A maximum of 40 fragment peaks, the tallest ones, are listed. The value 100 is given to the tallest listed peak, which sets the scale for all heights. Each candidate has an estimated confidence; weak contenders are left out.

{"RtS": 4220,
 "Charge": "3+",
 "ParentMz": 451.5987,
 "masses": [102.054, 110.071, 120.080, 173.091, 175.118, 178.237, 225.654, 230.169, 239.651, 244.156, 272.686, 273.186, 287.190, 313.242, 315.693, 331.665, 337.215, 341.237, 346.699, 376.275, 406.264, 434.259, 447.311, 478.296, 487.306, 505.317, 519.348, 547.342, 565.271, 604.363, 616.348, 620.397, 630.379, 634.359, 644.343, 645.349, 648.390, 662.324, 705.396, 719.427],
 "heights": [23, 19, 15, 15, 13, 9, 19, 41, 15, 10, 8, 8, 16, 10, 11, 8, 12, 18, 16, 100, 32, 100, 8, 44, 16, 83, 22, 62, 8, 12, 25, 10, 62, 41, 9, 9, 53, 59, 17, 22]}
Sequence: [+229.1629]-GFLTAEEK[+229.1629]
Conf.: 99%
Mods: a TMT 6/10/11-plex tag on the N-terminus and a TMT 6/10/11-plex tag on K8
Monoisotopic mass: 1351.7753 Da
Precursor error: -0.8 ppm
Precursor neutral mass: 1351.774 Da
Ion assignments: 102.054 [immonium E], 120.080 [immonium F], 173.091 [internal TA], 230.169 [cleaved tag], 244.156 [y2-H2O^2+], 287.190 [b1], 376.275 [y1], 406.264 [a2], 434.259 [b2], 487.306 [y2-H2O], 505.317 [y2], 519.348 [a3], 547.342 [b3], 616.348 [y3-H2O], 620.397 [a4], 630.379 [b4-H2O], 634.359 [y3], 648.390 [b4], 705.396 [y4], 719.427 [b5]

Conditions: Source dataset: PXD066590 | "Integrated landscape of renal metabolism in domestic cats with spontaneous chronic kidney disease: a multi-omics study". The sample is from Felis catus. The sample: material: kidney cortex. The protease here was trypsin. Tandem mass spectra were obtained on Orbitrap Fusion Lumos.